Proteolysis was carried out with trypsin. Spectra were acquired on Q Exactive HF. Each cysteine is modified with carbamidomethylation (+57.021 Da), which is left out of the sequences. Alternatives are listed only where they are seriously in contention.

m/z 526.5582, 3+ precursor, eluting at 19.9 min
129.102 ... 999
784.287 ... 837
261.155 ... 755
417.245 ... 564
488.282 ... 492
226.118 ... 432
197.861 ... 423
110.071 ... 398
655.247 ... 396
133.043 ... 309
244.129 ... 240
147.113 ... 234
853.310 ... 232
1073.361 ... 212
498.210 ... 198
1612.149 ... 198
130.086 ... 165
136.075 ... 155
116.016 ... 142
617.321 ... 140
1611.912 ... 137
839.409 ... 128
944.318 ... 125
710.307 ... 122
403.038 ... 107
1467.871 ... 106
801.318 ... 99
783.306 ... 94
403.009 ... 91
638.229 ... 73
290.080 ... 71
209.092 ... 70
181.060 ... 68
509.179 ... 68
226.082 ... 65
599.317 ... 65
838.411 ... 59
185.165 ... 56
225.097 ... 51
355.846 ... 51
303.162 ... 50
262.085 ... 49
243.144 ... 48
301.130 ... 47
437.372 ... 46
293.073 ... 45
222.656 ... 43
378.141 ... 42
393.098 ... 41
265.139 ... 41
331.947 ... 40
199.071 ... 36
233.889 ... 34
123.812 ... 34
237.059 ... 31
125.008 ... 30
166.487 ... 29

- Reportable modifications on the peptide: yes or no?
  Negative.

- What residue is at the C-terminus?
  It is lysine (K).

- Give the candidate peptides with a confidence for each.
  QNYHEECEAGVNK (99%)

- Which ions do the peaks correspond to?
  - 147.113: y1
- 261.155: y2
- 417.245: y4
- 488.282: y5
- 617.321: y6
- 801.318: b6
- 129.102: y1-H2O
- 130.086: y1-NH3
- 243.144: y2-H2O
- 244.129: y2-NH3
- 599.317: y6-H2O
- 225.097: b2-H2O
- 226.082: b2-NH3
- 655.247: b5-NH3
- 783.306: b6-H2O
- 784.287: b6-NH3
- 944.318: b7-NH3
- 1073.361: b8-NH3
- 262.085: EC-CO internal
- 290.080: EC internal
- 301.130: YH internal
- 110.071: imm. H
- 133.043: imm. C(cam)
- 136.075: imm. Y

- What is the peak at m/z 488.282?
  The peak at m/z 488.282 comes from y5, that is, the last 5 residues (AGVNK), charge 1+.

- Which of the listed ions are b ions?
  b6.

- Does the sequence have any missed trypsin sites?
  Zero.

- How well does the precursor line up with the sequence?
  Error in ppm: -3.1 (calculated m/z 526.5598).